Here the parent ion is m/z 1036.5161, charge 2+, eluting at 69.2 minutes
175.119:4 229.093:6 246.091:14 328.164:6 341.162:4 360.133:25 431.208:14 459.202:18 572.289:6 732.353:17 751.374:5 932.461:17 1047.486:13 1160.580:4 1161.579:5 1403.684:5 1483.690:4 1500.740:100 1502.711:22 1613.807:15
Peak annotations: y1+ +R at 175.119, y6+ at 732.353, y8+ +SL at 932.461, y9+ +D at 1047.486, y10+ +I at 1160.580, y12+ +GW at 1403.684, y13+ +P at 1500.740, y14+ +L at 1613.807, b2+ +MN at 246.091, b3+ +N at 360.133, b4+ +V at 459.202, b5+ +L at 572.289, y13-NH3+ at 1483.690, a4+ at 431.208, internal-NN at 229.093, internal-NNV at 328.164, internal-PGW at 341.162
Interpretation: MNNVLPGWIDSLPTTEER, 0.99
Mods: none
Molecular formula: C90H142N24O30S
Calculated mass: 2071.0044 Da
Error: +6.4 ppm
Share of listed intensity explained: 89%
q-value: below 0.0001
Source protein: Oxidoreductase, short-chain dehydrogenase/reductase family (BruAb1_0734, Q57E26)
Protein positions: 172-189
Species: Brucella abortus

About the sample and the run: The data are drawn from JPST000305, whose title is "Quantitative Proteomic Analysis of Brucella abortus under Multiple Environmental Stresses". The sample comes from Brucella abortus. Brucella abortus was exposed for 3 h to seven single stresses (serum, nutrient starvation, acid/heat/salt/osmotic, peroxide/nitric oxide, oxygen deficiency, iron limitation, polymyxin B) and a combined multi-stress, then compared with a control grown in tryptic soy broth. Label-free proteomics quantified the proteome changes, with two biological and two technical replicates per condition. Recorded for this sample: strain: 104-M; material: cells. Proteolysis was carried out with trypsin. Instrument: Q Exactive.